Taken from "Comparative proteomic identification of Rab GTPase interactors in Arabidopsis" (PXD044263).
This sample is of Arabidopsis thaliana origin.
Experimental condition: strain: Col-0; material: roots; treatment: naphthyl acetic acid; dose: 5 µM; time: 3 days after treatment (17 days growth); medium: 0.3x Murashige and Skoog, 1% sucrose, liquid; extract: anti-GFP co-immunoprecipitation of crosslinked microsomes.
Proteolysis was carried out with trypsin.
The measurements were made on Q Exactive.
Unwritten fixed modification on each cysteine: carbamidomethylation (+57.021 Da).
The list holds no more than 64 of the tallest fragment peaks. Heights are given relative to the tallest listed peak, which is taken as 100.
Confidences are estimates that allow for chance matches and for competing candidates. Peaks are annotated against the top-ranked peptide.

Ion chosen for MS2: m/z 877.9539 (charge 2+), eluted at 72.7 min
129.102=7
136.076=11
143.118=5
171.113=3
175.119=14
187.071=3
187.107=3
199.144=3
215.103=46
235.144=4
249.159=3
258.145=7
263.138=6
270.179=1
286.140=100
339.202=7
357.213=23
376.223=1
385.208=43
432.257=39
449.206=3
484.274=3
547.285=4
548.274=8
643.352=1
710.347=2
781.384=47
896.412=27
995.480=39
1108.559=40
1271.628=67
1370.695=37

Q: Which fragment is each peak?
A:
136.076  imm. Y
143.118  int(AV-CO)
171.113  int(AV)
175.119  y1
187.071  int(DA)
187.107  a2
199.144  int(VV)
215.103  b2
235.144  int(VY-CO)
258.145  a3
263.138  int(VY)
270.179  int(AVV)
286.140  b3
357.213  a4
376.223  int(VYL)
385.208  b4
432.257  y3
449.206  int(VDAY)
484.274  b5
547.285  y4
710.347  y5
781.384  y6
896.412  y7
995.480  y8
1108.559  y9
1271.628  y10
1370.695  y11

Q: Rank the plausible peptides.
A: VDAVVYLVDAYDKER (prob. 0.99)

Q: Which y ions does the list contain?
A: y1, y3, y4, y5, y6, y7, y8, y9, y10 and y11.